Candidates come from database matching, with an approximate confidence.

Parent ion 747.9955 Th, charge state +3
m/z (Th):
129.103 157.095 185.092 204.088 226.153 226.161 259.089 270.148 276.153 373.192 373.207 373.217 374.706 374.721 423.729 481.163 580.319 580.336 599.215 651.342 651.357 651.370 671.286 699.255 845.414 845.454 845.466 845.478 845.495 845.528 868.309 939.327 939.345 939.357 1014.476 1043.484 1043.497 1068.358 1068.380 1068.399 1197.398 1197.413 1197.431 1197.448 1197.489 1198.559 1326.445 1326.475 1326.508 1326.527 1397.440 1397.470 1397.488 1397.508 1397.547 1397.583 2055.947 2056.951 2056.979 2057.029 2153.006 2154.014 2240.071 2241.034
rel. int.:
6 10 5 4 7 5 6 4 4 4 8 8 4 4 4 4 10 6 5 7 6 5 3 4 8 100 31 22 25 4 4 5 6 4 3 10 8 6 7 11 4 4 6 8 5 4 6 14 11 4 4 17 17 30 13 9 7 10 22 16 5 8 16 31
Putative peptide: DAEGEHGDGAEEEAPPAGPRPGP (secure, 99%)
Chemical formula: C92H136N28O38
Monoisotopic mass: 2240.9570 Da
Precursor error: +3.4 ppm
Backbone bonds with an ion: 10 of 22
Protein's organism: Homo sapiens
Observed mass: 2240.965 Da
Order taken from the database: D1-G9, G18-R20, P21-P23
Peak labels: 845.466 (y9) | 1397.508 (b14) | 1326.475 (b13) | 580.319 (y6) | 1068.380 (b11) | 1197.431 (b12) | 651.357 (y7) | 939.345 (b10) | 599.215 (b12++) | 270.148 (y3) | 699.255 (b14++) | 868.309 (b9) | 374.706 (y8++)

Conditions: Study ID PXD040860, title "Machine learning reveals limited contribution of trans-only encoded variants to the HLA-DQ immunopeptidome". The sample was prepared from Homo sapiens. HLA-DQ-bound peptides were purified with an HLA-DQ-specific antibody from 16 HLA-homozygous B lymphoblastoid cell lines covering 14 frequent HLA-DQ molecules. The data were used to train and evaluate a peptide presentation predictor and to test whether trans-only HLA-DQ alpha/beta variants contribute to the HLA-DQ immunopeptidome. Each cell line's eluate was fractionated by reversed-phase HPLC, and each fraction was run separately. Sample conditions: run type: fraction series; strain: IHW09031; material: HLA-homozygous B lymphoblastoid cells; medium: RPMI with 15% fetal bovine serum and sodium pyruvate; extract: HLA-DQ-bound peptides (SPVL3 antibody affinity eluate); fraction: RP-HPLC fraction 16. Enzyme field: none; sample not digested. The instrument in this experiment was TripleTOF 5600.